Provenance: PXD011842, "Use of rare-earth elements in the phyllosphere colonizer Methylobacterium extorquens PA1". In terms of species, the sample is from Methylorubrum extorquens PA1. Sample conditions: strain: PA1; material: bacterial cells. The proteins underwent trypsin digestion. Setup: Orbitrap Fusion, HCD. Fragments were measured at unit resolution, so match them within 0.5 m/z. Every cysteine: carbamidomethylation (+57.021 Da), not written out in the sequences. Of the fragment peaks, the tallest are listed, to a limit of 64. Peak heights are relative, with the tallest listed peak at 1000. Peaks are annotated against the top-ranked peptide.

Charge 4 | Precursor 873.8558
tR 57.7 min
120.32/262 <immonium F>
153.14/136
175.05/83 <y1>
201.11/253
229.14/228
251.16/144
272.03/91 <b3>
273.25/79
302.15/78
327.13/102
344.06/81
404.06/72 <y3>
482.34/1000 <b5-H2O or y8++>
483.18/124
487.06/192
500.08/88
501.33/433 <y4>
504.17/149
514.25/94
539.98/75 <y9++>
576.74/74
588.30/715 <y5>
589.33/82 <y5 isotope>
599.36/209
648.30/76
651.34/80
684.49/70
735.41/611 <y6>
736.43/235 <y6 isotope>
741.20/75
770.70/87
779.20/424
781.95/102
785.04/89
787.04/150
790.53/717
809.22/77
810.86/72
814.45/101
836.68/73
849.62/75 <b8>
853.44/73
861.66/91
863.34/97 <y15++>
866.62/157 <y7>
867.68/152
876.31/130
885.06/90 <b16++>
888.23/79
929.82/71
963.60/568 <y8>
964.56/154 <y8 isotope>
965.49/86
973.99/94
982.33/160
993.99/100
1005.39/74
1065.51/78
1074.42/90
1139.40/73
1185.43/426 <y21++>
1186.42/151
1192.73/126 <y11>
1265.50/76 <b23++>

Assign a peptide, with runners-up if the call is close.
VGDEVIVHCNQDDGDDEECNGGDPMFSPTQR, probability 0.99

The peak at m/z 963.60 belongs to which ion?
The peak at m/z 963.60 is y8: the last 8 residues (PMFSPTQR), charge 1+.

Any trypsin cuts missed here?
There are none.

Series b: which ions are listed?
b3, b8, b16 and b23.

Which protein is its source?
Alcohol dehydrogenase (adhA, Q49134), residues 122 to 152.